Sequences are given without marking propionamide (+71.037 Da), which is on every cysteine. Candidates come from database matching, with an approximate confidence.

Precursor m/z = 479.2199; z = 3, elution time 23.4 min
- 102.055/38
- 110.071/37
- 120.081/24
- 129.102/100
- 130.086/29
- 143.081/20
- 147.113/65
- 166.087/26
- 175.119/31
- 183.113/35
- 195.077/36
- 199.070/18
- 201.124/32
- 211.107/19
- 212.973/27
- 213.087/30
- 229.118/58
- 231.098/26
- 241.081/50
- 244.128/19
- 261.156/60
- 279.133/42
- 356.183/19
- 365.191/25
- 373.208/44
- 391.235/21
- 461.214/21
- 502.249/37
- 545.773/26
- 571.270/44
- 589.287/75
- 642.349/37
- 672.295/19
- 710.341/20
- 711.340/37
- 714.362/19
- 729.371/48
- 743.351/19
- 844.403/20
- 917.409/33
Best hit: EESSSRPTWDNK
Estimated confidence: 0.90
Alternatives: none found
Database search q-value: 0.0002; Source protein: Transporter (SLC6A19, G5E6L1); Location: 27-38; Taxon: Bos taurus; Measured neutral mass: 1434.638 Da; Order not shown by the fragments: S5-D10
Identified fragments: 147.113 y1, 261.156 y2, 502.249 y8(2+), 545.773 y9(2+), 589.287 y10(2+), 129.102 y1-18, 130.086 y1-17, 244.128 y2-17, 241.081 b2-18, 102.055 a1, 231.098 a2

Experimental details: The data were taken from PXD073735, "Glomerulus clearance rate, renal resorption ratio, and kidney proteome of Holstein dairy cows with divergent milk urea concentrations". The sample was obtained from Bos taurus. The protease here was trypsin. Spectrometer: Q Exactive HF.